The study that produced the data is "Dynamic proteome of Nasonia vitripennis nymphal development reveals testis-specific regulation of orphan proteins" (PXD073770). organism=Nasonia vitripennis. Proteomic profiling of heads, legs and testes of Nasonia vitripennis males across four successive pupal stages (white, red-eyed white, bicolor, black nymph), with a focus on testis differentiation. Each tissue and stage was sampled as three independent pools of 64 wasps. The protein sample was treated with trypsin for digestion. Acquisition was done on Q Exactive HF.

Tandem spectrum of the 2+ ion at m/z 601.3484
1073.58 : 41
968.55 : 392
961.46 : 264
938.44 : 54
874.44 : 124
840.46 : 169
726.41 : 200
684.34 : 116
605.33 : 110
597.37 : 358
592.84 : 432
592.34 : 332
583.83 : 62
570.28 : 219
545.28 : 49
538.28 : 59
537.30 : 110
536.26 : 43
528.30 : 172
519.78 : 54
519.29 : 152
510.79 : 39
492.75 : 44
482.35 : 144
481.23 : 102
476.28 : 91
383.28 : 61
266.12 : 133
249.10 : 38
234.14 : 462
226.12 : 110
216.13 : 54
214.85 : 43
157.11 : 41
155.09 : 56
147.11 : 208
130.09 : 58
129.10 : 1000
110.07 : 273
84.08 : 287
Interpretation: RIIVDENKSK [very strong]
Bond coverage: 7 of 9
Organism: Nasonia vitripennis
Residues whose order the peaks leave open: R1-I3
Fragment ions: immonium K-NH3 (84.08) | y(1)-H2O (129.10) | y(1)-NH3 (130.09) | y(1) (147.11) | y(2)-H2O (216.13) | y(2) (234.14) | b(3) (383.28) | y(4) (476.28) | b(4) (482.35) | b(9)-H2O++ (519.29) | b(9)-NH3++ (519.78) | b(9)++ (528.30) | prec-H2O++ (592.34) | prec-NH3++ (592.84) | b(5) (597.37) | y(5) (605.33) | b(6) (726.41) | b(7) (840.46) | b(8) (968.55)